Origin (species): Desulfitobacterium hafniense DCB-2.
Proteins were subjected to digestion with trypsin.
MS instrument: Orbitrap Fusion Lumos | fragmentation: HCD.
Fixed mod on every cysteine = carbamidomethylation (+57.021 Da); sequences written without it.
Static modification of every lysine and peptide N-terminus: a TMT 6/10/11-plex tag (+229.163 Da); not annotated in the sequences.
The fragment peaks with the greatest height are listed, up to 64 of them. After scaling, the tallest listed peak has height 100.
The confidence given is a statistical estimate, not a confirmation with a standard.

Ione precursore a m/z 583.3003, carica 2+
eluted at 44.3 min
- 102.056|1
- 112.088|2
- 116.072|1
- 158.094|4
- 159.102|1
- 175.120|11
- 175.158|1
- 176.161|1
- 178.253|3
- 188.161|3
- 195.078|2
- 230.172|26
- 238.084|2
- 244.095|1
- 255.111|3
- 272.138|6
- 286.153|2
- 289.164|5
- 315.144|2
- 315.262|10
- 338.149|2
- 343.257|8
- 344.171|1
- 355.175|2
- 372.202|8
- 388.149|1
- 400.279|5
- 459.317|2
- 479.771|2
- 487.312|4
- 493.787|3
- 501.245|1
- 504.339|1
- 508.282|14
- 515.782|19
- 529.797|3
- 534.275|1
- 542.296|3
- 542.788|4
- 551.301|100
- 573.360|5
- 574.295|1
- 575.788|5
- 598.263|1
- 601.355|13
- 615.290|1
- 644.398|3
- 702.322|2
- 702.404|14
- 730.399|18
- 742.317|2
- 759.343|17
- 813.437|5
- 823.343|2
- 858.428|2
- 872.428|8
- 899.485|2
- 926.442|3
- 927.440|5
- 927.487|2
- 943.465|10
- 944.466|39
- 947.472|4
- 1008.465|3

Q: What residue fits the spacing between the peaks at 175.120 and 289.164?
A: Difference 114.044, in line with asparagine (N) (residue mass 114.043).

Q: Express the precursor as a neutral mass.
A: (m/z − 1.00728) × 2 = 1164.586 Da.

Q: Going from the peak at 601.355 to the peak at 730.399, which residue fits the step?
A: The spacing of 129.044 matches glutamate (E), whose residue mass is 129.043.

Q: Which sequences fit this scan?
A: IGSNEM[Oxidation]NR (0.99)

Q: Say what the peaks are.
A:
551.301 → parent-CH4SO++
230.172 → cleaved tag
730.399 → b5
759.343 → y7-CH4SO
702.404 → a5
601.355 → b4
175.120 → y1
315.262 → a1
343.257 → b1
372.202 → y3-CH4SO
272.138 → y2-NH3
813.437 → b6-CH4SO
289.164 → y2
400.279 → b2
573.360 → a4
158.094 → y1-NH3
487.312 → b3
459.317 → a3
112.088 → imm(R-NH3)
823.343 → y7
702.322 → y6-CH4SO
927.487 → b7-CH4SO
501.245 → y4-CH4SO
102.056 → imm(E)
388.149 → GSNE internal
615.290 → y5-CH4SO
574.295 → parent-H2O++

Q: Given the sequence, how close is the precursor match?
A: Error in ppm: +8.6 (calculated m/z 583.2953).

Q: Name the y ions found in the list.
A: y1, y2 and y7.